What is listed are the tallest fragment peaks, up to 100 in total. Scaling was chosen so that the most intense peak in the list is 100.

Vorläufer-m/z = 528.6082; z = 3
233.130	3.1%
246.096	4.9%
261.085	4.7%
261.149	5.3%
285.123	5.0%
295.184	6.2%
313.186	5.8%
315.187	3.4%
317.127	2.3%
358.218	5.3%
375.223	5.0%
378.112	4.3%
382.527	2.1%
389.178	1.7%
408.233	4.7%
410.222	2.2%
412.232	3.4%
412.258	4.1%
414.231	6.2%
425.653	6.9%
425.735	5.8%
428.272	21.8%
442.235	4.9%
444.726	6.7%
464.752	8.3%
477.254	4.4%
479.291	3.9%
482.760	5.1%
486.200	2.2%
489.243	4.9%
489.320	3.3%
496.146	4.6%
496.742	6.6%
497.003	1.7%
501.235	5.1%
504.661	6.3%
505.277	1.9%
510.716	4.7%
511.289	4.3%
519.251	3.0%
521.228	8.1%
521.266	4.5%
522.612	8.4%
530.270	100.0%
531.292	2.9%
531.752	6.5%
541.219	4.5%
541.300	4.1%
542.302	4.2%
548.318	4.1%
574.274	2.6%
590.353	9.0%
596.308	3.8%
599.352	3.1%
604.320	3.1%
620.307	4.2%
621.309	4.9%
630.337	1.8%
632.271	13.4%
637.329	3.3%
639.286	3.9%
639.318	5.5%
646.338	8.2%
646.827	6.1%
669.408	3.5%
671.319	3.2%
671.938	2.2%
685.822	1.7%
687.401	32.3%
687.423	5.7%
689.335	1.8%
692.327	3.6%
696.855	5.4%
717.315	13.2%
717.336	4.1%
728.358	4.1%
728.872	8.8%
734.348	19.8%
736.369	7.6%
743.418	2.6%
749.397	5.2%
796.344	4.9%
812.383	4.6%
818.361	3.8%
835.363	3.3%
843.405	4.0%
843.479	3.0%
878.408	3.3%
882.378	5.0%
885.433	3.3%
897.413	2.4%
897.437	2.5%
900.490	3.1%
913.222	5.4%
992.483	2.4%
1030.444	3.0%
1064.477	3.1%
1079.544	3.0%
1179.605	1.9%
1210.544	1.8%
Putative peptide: KYNVDNYPSKEVK
Certainty: very high, 99%
Not ruled out: none close
PTMs: none; Monoisotopic mass: 1582.7991 Da; Explained intensity: 23%; Bonds covered: 8 of 12; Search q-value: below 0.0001; Precursor neutral mass: 1582.803 Da; Residues whose order the peaks leave open: N3-V4, S9-K10, E11-K13
Interpreted peaks: 313.19 is internal-PSK; 375.22 is y3; 389.18 is b3-NH3; 425.74 is y7++; 482.76 is y8++; 505.28 is b4; 522.61 is p-H2O+++; 531.75 is y9-NH3++; 541.30 is internal-PSKEV; 590.35 is y5; 620.31 is b5; 646.83 is y11++; 687.40 is y6; 717.32 is b6-NH3; 728.36 is y12++; 734.35 is b6; 897.41 is b7; 1064.48 is b9-NH3; 1079.54 is y9

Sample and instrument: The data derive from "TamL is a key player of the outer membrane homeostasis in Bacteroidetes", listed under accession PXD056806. The sample originates from Flavobacterium johnsoniae. Recorded for this sample: medium: CYE medium. The digest was prepared with trypsin. Run on timsTOF Pro.